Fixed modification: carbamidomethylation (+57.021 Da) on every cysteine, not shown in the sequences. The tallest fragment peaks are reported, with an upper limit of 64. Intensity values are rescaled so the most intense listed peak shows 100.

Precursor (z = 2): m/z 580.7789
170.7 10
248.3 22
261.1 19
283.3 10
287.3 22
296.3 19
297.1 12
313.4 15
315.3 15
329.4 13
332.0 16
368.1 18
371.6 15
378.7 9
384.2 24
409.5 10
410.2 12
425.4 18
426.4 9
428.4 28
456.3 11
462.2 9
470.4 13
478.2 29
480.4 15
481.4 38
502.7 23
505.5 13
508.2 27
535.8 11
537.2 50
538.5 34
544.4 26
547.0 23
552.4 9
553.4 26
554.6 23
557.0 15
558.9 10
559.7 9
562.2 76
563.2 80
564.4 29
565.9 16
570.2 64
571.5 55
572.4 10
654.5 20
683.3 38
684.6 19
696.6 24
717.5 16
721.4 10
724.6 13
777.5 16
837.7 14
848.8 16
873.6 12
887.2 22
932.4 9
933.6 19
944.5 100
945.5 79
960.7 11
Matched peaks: 384.2 is y3 +ACK[+6.0201], 570.2 is y4 +W, 683.3 is y5 +I, 944.5 is y8 +GGF, 537.2 is y9++ +E, 478.2 is b5, 777.5 is b7 +IW, 571.5 is p-H2O++
Candidate sequences: {"SEGGFIWACK[+6.0201]": "99%"}
Modified residues: a heavy SILAC label on K10
Chemical formula: C46[13C]6H75N13O15S
Calculated mass: 1159.5428 Da
Intensity explained: 25%
Cleavages seen: 5 of 9
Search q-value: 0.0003
Protein match: Isocitrate dehydrogenase [NADP] cytoplasmic (Idh1, O88844)
Position in protein: 261-270
Organism: Mus musculus
Precursor neutral mass: 1159.543 Da
Residues the ladder does not order: G3-F5, A8-K10

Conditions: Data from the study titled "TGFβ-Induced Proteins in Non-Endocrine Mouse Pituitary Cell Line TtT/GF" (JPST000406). organism=Mus musculus. Recorded for this sample: strain: TtT/GF; material: cultured cells; silac mix: vehicle (light) and SB431542 TGFβ receptor I inhibitor (heavy); fraction: fraction 9. Digestion protease: trypsin. What were the spectra measured on? LTQ Orbitrap. Fragments were measured at unit resolution, so match them within 0.5 m/z.